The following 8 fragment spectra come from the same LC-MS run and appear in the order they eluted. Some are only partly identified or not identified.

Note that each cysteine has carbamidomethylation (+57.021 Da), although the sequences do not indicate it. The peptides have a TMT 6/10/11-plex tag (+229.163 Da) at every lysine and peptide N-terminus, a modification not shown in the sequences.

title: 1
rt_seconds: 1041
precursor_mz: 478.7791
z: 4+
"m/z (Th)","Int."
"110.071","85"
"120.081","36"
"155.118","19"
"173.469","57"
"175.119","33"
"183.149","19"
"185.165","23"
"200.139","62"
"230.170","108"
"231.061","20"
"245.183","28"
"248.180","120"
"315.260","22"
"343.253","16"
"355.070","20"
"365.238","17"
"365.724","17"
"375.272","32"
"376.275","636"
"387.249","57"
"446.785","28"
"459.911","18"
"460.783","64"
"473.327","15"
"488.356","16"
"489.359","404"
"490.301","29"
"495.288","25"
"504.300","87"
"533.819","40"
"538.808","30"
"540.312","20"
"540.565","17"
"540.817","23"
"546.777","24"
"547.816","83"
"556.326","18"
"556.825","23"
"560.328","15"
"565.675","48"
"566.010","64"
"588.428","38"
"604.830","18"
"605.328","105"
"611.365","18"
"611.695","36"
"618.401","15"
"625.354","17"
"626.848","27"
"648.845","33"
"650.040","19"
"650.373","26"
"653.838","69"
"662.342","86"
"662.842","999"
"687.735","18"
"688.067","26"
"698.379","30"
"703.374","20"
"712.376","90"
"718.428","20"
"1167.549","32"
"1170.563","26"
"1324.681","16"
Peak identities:
- y1 +K, 376.28
- y2 +I, 489.36
- y2^2+, 245.18
- y3 +V, 588.43
- b3^2+ +KGE, 387.25
- b4^2+ +F, 460.78
- b5^2+ +S, 504.30
- b6^2+ +S, 547.82
- b7^2+ +N[Deamidated], 605.33
- b8 +D, 1324.68
- b8^2+, 662.84
- b9^2+ +V, 712.38
- b6-H2O^2+, 538.81
- b8-H2O^2+, 653.84
- b9-H2O^2+, 703.37
- internal-N[Deamidated]D, 231.06
- imm(F), 120.08
- tag ion, 230.17
Peptide call: KGEFSSN[Deamidated]DVIK
Conf.: 98%
Runners-up: none found
Formula: C77[13C]12H145N16[15N]3O26 | Error: -2.6 ppm | Bonds covered: 8 of 10 | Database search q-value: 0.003

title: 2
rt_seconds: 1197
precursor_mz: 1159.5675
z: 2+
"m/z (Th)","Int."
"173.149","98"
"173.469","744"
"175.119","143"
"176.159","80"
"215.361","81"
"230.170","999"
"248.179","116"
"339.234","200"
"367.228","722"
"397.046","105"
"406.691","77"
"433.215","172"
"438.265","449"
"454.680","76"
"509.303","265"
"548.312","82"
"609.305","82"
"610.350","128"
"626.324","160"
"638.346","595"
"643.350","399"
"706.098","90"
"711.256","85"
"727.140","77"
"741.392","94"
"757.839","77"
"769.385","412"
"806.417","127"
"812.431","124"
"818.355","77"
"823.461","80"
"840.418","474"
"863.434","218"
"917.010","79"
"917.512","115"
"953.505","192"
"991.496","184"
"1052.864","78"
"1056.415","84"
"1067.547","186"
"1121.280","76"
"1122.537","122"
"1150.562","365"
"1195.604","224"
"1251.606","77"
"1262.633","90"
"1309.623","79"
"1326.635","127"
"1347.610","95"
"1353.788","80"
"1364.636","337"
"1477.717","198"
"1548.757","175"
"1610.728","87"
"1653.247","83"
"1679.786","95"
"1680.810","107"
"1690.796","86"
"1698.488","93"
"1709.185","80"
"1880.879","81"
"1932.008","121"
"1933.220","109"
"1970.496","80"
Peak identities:
- y1 +R, 175.12
- y4 +GNS, 433.22
- y6 +PI, 643.35
- y7 +Y, 806.42
- y8 +G, 863.43
- y9 +Q, 991.50
- y10 +M, 1122.54
- y12 +NQ, 1364.64
- y13 +I, 1477.72
- y14 +A, 1548.76
- y15 +M, 1679.79
- b1 +H, 367.23
- b2 +A, 438.27
- b3 +A, 509.30
- b4 +E, 638.35
- b5 +M, 769.39
- b6 +A, 840.42
- b7 +I, 953.51
- b8 +N, 1067.55
- b9 +Q, 1195.60
- b10 +M, 1326.64
- y6-NH3, 626.32
- y12-NH3, 1347.61
- b10-NH3, 1309.62
- a1, 339.23
- a4, 610.35
- a5, 741.39
- a6, 812.43
- parent-NH3^2+, 1150.56
- tag ion, 230.17
Peptide call: HAAEMAINQMQGYPIGNSR as its M+1 isotope
Conf.: 99%
Runners-up: none found
Formula: C95[13C]4H158N29[15N]O30S2 | Bonds covered: 15 of 18 | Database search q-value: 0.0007

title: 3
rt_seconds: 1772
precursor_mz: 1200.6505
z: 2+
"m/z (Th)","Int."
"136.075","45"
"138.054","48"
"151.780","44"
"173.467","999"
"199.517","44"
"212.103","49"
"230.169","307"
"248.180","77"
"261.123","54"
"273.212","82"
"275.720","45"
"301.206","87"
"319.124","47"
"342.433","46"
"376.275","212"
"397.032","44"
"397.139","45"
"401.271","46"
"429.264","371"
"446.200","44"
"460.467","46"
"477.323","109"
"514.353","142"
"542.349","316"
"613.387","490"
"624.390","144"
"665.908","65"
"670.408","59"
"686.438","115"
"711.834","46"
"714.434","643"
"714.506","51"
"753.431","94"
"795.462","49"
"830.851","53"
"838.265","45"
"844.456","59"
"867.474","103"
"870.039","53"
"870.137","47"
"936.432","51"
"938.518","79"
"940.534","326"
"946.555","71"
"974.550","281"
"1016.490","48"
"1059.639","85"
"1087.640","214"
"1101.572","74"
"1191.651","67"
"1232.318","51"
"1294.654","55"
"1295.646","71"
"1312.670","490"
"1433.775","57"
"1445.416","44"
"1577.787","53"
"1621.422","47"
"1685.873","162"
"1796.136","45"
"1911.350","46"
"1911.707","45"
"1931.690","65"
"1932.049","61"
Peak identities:
- y1 +K, 376.28
- y2 +T, 477.32
- y3 +F, 624.39
- y4 +E, 753.43
- y5 +N, 867.47
- y6 +A, 938.52
- y7 +Y, 1101.57
- y9 +PN, 1312.67
- y12 +PYI, 1685.87
- b1 +A, 301.21
- b2 +Q, 429.26
- b3 +L, 542.35
- b4 +A, 613.39
- b5 +T, 714.43
- b7 +PY, 974.55
- b8 +I, 1087.64
- y9-H2O, 1294.65
- y9-NH3, 1295.65
- a1, 273.21
- a2, 401.27
- a3, 514.35
- a5, 686.44
- a7, 946.56
- a8, 1059.64
- parent-NH3^2+, 1191.65
- internal-PN, 212.10
- internal-PY, 261.12
- internal-PNYA, 446.20
- imm(Y), 136.08
- tag ion, 230.17
Peptide call: AQLATPYIPNYANEFTK as its M+1 isotope
Conf.: 99%
Runners-up: none found
Formula: C106[13C]8H173N23[15N]2O31 | Bonds covered: 14 of 16 | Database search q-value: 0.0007

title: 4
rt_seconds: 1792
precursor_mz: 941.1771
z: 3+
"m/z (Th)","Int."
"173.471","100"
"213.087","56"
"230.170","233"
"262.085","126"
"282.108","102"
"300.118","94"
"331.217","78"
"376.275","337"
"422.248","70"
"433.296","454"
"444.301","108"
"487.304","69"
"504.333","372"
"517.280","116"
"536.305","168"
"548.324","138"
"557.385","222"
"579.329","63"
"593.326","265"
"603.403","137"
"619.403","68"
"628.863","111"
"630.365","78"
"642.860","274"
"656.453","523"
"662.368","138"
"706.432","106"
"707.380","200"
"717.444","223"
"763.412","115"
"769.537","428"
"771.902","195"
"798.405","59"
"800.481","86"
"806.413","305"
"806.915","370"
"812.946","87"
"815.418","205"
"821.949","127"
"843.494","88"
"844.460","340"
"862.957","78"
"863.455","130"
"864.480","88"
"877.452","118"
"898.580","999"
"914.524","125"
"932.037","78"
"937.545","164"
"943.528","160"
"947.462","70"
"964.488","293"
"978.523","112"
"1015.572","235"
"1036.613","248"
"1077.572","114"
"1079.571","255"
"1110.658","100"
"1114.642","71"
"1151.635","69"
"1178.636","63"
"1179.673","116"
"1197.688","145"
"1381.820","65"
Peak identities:
- y1 +K, 376.28
- y2 +G, 433.30
- y3 +N[Deamidated], 548.32
- y4 +N, 662.37
- y5 +T, 763.41
- y6 +N, 877.45
- y7 +S, 964.49
- y8 +L, 1077.57
- b3 +ILY, 619.40
- b4 +S, 706.43
- b5 +H, 843.49
- b5^2+, 422.25
- b7^2+ +LD, 536.31
- b8^2+ +N, 593.33
- b9^2+ +V, 642.86
- b10^2+ +E, 707.38
- b11^2+ +E, 771.90
- b12^2+ +S, 815.42
- b17^2+, 1079.57
- y7-NH3, 947.46
- b12-H2O^2+, 806.41
- b13-H2O^2+, 862.96
- tag ion, 230.17
- b12-H2O^2+ M+1, 806.92
- b13-H2O^2+ M+1, 863.46
Peptide call: ILYSHLDNVEESLLSNTNN[Deamidated]GK as its M+2 isotope
Conf.: 90%
Runners-up: none found
Formula: C117[13C]8H201N29[15N]2O42 | Bonds covered: 17 of 20

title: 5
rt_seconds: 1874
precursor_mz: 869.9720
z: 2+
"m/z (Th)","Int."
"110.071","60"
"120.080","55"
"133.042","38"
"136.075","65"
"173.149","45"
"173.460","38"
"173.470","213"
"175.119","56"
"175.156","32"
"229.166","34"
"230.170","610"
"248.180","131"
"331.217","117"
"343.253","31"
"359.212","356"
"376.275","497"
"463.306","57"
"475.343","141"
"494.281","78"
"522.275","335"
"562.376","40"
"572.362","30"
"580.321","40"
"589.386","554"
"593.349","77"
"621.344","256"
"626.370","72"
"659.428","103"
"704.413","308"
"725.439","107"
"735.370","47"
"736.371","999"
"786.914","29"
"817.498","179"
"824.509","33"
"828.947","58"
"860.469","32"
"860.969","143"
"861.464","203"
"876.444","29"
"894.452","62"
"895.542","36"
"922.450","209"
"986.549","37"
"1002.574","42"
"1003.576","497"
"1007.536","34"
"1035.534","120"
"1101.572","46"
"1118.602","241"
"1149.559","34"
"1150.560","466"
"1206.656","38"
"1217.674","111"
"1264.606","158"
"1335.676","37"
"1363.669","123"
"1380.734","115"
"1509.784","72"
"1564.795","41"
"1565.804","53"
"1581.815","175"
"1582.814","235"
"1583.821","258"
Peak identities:
- y1 +K, 376.28
- y2 +V, 475.34
- y3 +N, 589.39
- y4 +N[Deamidated], 704.41
- y5 +L, 817.50
- y6 +W, 1003.58
- y7 +D, 1118.60
- y8 +V, 1217.67
- y9 +Y, 1380.73
- b1 +E, 359.21
- b2 +Y, 522.28
- b3 +V, 621.34
- b4 +D, 736.37
- b5 +W, 922.45
- b6 +L, 1035.53
- b7 +N[Deamidated], 1150.56
- b8 +N, 1264.61
- b9 +V, 1363.67
- y3-NH3, 572.36
- y6-NH3, 986.55
- y7-NH3, 1101.57
- a1, 331.22
- a2, 494.28
- a3, 593.35
- a5, 894.45
- a6, 1007.54
- a9, 1335.68
- parent-H2O^2+, 860.97
- parent-NH3^2+, 861.46
- imm(Y), 136.08
- tag ion, 230.17
Peptide call: EYVDWLN[Deamidated]NVK
Conf.: 99%
Runners-up: none found
Formula: C75[13C]8H125N15[15N]2O23 | Error: -2.8 ppm | Bonds covered: 9 of 9 | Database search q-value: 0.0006

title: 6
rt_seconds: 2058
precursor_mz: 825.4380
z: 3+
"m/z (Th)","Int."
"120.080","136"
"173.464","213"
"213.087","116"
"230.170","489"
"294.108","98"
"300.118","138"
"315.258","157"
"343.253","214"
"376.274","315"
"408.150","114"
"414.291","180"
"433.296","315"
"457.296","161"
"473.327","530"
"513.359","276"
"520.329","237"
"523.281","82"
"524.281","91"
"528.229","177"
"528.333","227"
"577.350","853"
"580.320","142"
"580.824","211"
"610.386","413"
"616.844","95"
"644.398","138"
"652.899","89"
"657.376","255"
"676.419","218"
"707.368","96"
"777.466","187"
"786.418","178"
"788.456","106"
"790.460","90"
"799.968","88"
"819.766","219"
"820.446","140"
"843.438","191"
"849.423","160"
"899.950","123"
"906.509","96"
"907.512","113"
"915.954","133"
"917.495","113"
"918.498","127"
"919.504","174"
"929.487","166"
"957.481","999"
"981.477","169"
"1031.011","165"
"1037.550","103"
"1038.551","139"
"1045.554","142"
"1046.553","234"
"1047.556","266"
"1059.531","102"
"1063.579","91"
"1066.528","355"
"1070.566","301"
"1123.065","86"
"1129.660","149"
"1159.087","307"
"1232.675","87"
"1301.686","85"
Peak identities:
- y1 +K, 376.27
- y2 +G, 433.30
- y3 +S, 520.33
- y4 +G, 577.35
- y5 +V, 676.42
- y6 +T, 777.47
- y8 +ME[Cation:Na], 1059.53
- y16^2+, 915.95
- y17^2+ +M, 981.48
- y18^2+ +V, 1031.01
- y19^2+ +A, 1066.53
- b1 +I, 343.25
- b2 +A, 414.29
- b3 +V, 513.36
- b4 +M, 644.40
- b6 +GS, 788.46
- b7 +E, 917.50
- b8 +Q, 1045.55
- a1, 315.26
- parent-NH3^3+, 819.77
- tag ion, 230.17
- b7 M+1, 918.50
Peptide call: IAVMGSEQLASVMETVGSGK with a sodium ion in place of a proton (+21.982 Da) (unlocalised)
Conf.: 90%
Runners-up: none found

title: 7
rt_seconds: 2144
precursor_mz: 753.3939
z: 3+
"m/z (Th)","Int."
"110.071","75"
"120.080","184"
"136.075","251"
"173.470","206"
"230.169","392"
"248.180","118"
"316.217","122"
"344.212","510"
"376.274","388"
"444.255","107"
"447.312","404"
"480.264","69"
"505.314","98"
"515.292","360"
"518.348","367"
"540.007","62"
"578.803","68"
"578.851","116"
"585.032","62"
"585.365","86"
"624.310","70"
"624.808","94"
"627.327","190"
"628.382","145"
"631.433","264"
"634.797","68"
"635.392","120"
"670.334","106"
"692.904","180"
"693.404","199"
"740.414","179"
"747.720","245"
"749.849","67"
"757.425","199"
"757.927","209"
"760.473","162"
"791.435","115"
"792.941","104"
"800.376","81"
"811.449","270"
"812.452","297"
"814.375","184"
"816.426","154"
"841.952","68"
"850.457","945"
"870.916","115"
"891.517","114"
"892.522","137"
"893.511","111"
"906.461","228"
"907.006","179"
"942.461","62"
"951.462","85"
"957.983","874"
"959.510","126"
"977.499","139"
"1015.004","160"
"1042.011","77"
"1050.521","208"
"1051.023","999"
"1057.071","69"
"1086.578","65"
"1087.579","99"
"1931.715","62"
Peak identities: no ion series assigned
Peptide call: none found

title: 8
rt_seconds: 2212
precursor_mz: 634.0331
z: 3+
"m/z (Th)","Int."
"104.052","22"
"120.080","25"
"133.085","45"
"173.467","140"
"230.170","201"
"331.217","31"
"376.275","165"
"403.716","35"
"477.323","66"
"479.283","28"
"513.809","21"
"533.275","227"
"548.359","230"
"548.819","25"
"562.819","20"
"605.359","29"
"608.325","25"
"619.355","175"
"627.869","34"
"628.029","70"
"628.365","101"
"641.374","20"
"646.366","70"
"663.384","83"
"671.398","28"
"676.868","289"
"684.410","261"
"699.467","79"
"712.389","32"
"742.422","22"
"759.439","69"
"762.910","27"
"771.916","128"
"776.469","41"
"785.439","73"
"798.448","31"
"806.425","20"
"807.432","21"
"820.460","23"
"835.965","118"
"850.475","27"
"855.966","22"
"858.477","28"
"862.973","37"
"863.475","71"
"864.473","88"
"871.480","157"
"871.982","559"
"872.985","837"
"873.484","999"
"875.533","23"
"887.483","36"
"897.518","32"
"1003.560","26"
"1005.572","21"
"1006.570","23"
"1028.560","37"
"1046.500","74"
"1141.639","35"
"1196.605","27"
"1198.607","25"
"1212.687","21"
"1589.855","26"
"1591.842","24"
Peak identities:
- y1 +K, 376.28
- y2 +T, 477.32
- y3 +A, 548.36
- y5 +LD[Cation:Na], 798.45
- y6 +V, 897.52
- y7 +M, 1028.56
- y8 +L, 1141.64
- y9^2+ +I, 627.87
- y10^2+ +L, 684.41
- y12^2+ +SD, 785.44
- b1 +T, 331.22
- b3 +SD, 533.28
- b4 +L, 646.37
- b5 +I, 759.44
- b7 +LM, 1003.56
- y8-NH3^2+, 562.82
- y9-NH3^2+, 619.36
- parent-H2O^3+, 628.03
- imm(M), 104.05
- tag ion, 230.17
- parent-H2O^3+ M+1, 628.37
Peptide call: TSDLILMVLDATK with a sodium ion in place of a proton (+21.982 Da) (unlocalised)
Conf.: 90%
Runners-up: none found

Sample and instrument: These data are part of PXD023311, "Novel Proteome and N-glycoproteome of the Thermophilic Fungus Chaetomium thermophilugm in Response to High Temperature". The origin of the sample is Thermochaetoides thermophila. Recorded for this sample: strain: CGMCC 3.17990; material: mycelium; medium: CCM medium; time: 3 days growth; temperature: 30, 50 and 55 °C mixed in one TMT set; fraction: 15. Proteolysis: trypsin. Instrument: Q Exactive Plus (fragmentation by HCD).